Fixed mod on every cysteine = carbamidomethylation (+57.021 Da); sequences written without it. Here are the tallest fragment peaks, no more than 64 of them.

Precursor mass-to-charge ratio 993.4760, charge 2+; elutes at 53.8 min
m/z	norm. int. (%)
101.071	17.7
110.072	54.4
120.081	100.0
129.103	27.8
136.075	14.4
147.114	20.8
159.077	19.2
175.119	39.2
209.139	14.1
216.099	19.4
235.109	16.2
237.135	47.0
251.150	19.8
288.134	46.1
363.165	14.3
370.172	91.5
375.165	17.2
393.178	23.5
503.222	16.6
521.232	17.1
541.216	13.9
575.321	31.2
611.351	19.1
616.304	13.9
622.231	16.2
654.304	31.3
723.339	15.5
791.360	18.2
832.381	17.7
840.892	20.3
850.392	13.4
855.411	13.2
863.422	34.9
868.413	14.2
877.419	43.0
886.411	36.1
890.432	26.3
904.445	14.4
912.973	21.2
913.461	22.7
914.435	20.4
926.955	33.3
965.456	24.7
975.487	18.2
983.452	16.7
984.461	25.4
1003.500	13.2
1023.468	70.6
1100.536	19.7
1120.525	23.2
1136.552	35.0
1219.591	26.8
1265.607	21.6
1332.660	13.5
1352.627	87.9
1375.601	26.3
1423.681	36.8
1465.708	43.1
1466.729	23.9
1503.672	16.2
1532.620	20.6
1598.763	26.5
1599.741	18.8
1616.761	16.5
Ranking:
1. GTFSQLSELHCDKLHVD | 99%
Modified residues: only the fixed ones | Molecular formula: C85H132N24O29S | Monoisotopic mass: 1984.9313 Da | Mass error: +3.1 ppm | Matched intensity: 66% | Cleavages seen: 13 of 16 | Neutral mass: 1984.937 Da | Stretches of unproven order: G1-T2, F3-S4, C11-D12
Annotated peaks:
120.08  immonium F
370.17  y3
1352.63  y11
1023.47  y8
110.07  immonium H
237.14  int. HV
288.13  b3-H2O
1465.71  y12
877.42  b15++
886.41  y7
1136.55  y9
926.96  b16++
1598.76  b14-H2O
1375.60  b12
984.46  p-H2O++
393.18  b4
1265.61  y10
914.44  y15++
251.15  int. LH
1100.54  b10
216.10  int. SQ
159.08  b2
611.35  y5
1599.74  b14-NH3
101.07  immonium Q
832.38  b8-H2O
375.17  b4-H2O
521.23  b5
503.22  b5-H2O
1616.76  b14
1503.67  b13
235.11  int. FS
363.17  int. FSQ
209.14  int. HV-CO
616.30  b6-H2O
541.22  int. HCDK
850.39  b8

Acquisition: Material from Homo sapiens was analysed. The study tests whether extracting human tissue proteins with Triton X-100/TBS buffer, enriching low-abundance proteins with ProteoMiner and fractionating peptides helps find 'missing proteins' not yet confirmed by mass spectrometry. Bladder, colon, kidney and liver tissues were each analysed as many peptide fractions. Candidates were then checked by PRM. Sample details: material: liver tissue; method: LC-MS/MS, Q Exactive HF. Method used for fragmentation: HCD.